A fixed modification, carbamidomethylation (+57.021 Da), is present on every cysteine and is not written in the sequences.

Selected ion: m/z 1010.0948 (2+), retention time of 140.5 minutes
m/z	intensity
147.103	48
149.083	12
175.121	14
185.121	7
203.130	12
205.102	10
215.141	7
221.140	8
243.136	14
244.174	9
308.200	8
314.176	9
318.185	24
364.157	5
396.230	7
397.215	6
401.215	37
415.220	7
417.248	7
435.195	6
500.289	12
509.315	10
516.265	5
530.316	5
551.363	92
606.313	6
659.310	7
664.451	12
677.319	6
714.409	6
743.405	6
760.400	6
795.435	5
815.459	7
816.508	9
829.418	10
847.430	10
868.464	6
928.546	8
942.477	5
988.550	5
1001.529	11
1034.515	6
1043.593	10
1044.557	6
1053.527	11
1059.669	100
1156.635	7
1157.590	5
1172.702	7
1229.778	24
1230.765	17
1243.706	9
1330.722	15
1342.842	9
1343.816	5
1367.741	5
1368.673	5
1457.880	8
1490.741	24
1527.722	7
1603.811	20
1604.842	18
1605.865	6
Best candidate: LEATFDLGIPQAVLPPLPK
Conf.: secure
Mods: none
Precursor mass error: +14.8 ppm
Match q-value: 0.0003
From protein: Muscleblind-like protein 1 (MBNL1, Q9NR56)
Location: 281-299
Species: Homo sapiens
Measured neutral mass: 2018.175 Da
Peptide ends: one end was not made by the enzyme
Stretches of unproven order: L1-E2, P10-V13, P15-K19
Ion assignments:
m/z 215.141: a2
m/z 243.136: b2
m/z 308.200: int. LPP
m/z 314.176: b3
m/z 364.157: int. TFD
m/z 396.230: int. GIPQ
m/z 397.215: b4-H2O
m/z 415.220: b4
m/z 435.195: int. ATFD
m/z 509.315: int. PQAVL
m/z 551.363: y5
m/z 659.310: b6-H2O
m/z 664.451: y6
m/z 677.319: b6
m/z 829.418: b8-H2O
m/z 847.430: b8
m/z 1059.669: y10
m/z 1229.778: y12
m/z 1342.842: y13
m/z 1457.880: y14

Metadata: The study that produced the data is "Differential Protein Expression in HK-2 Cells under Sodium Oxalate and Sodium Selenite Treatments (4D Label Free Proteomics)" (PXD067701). Species sampled: Homo sapiens. Sample conditions: strain: HK-2; material: cells. Digestion: trypsin. Acquisition: HCD on Q Exactive.